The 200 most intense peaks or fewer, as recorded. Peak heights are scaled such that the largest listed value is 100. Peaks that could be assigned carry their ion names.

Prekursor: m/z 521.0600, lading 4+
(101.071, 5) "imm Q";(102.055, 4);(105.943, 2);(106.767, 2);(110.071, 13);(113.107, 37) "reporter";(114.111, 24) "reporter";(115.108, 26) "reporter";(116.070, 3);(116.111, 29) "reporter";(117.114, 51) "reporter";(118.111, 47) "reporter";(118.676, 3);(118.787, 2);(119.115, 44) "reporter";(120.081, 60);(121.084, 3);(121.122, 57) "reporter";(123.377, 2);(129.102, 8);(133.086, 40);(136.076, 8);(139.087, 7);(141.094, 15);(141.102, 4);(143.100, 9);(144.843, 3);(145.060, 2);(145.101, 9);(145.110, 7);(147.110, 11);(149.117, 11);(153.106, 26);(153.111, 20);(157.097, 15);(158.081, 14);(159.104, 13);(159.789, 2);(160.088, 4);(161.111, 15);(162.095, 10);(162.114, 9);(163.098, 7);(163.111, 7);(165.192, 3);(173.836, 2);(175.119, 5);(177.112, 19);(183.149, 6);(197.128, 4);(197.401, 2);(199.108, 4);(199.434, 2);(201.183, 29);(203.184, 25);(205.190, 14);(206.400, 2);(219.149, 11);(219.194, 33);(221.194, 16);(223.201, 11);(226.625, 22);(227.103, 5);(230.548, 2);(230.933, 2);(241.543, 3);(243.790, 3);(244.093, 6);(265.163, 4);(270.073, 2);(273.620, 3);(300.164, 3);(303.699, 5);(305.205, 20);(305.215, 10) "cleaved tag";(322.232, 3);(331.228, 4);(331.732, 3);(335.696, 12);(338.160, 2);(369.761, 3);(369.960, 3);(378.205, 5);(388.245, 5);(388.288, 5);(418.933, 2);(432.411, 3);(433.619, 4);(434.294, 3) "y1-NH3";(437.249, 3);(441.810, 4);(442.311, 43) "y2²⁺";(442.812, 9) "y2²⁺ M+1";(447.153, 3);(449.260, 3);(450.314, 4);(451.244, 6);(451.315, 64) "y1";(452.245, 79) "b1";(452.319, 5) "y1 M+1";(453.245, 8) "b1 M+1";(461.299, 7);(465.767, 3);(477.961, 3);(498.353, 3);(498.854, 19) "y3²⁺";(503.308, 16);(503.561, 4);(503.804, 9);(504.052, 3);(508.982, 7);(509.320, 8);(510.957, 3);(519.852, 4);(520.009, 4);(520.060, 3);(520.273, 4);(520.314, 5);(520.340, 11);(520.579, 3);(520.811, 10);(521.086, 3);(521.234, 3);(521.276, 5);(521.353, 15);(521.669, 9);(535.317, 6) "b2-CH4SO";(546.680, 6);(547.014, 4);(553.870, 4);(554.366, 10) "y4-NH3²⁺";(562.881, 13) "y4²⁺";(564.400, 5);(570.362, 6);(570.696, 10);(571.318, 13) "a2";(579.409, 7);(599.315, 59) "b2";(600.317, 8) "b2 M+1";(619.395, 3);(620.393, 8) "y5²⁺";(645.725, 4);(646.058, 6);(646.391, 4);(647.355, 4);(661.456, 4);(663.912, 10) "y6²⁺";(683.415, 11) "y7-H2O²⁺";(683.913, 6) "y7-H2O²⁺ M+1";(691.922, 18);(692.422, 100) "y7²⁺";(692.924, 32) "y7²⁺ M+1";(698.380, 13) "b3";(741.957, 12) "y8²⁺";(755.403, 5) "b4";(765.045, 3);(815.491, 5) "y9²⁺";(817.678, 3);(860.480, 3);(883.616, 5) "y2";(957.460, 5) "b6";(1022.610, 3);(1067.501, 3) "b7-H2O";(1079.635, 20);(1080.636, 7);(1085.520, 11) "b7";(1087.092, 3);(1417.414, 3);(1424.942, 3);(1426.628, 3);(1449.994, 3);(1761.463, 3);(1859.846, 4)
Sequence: (itraq8)-M(ox)FVGSDQIK(itraq8)K(itraq8), very high, 99%
Modifications: an iTRAQ 8-plex tag on the N-terminus, oxidation on M1, an iTRAQ 8-plex tag on K9 and an iTRAQ 8-plex tag on K10
Elemental formula: C72[13C]21H157N22[15N]3O25S
Mass error: -0.5 ppm
Intensity explained: 47%
Measured neutral mass: 2080.211 Da

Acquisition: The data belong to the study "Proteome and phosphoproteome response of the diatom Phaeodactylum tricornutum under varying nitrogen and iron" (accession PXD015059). Species sampled: Phaeodactylum tricornutum. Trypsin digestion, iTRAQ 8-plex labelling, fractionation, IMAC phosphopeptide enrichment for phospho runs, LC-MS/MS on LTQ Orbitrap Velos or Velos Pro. Sample details: material: cells; fraction: fraction 1. The measurements were made on LTQ Orbitrap Velos.